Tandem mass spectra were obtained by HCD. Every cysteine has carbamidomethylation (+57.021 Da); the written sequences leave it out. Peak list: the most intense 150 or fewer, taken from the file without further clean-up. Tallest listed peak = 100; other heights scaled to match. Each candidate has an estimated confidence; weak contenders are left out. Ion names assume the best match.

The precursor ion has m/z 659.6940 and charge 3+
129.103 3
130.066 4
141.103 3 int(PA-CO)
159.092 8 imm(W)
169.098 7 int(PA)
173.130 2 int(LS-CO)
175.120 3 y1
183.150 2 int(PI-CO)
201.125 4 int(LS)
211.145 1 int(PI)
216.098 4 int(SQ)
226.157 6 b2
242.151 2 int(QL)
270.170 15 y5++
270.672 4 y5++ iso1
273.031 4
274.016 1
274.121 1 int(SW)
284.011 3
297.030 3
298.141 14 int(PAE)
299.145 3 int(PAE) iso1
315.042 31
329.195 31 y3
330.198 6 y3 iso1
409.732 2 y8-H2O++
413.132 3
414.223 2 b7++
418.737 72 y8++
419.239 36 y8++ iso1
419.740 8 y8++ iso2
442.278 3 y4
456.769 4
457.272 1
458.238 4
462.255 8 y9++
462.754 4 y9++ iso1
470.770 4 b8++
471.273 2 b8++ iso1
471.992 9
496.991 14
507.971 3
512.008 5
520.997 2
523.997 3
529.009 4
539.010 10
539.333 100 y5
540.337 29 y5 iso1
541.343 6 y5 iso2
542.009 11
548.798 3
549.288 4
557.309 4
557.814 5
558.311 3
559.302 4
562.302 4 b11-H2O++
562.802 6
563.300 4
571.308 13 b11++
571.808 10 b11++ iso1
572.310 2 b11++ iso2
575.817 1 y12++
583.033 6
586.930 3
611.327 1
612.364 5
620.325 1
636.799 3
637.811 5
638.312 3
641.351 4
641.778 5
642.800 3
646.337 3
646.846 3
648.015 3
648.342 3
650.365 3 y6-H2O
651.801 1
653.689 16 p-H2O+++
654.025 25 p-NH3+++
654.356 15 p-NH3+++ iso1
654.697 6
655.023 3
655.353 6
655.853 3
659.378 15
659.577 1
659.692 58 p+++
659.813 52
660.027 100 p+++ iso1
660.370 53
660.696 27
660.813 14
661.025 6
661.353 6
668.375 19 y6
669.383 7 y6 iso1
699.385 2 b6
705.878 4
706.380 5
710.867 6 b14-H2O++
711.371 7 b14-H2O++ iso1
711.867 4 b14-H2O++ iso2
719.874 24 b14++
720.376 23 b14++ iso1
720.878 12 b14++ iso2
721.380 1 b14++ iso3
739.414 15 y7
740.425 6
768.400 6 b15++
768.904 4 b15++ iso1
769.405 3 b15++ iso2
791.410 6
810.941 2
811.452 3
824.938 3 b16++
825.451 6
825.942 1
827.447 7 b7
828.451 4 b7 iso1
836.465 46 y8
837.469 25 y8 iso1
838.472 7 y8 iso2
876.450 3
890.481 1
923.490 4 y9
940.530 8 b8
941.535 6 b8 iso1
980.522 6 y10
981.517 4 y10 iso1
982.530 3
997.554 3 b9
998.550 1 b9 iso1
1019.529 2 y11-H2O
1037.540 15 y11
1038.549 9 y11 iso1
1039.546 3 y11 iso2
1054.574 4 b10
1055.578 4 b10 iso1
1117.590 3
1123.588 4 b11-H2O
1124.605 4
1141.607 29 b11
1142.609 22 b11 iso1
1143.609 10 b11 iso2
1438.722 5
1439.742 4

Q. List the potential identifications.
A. PKLSWSQLGGSPAEPIPGR [0.99]

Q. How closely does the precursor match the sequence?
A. Calculation gives m/z 659.6899, hence an error of +6.2 ppm.

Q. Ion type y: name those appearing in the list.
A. y1, y3, y4, y5, y6, y7, y8, y9, y10, y11 and y12.

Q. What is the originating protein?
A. Basal cell adhesion molecule (BCAM, P50895), residues 481 to 499.

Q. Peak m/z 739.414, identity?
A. m/z 739.414 = y7; the last 7 residues (AEPIPGR), charge 1+.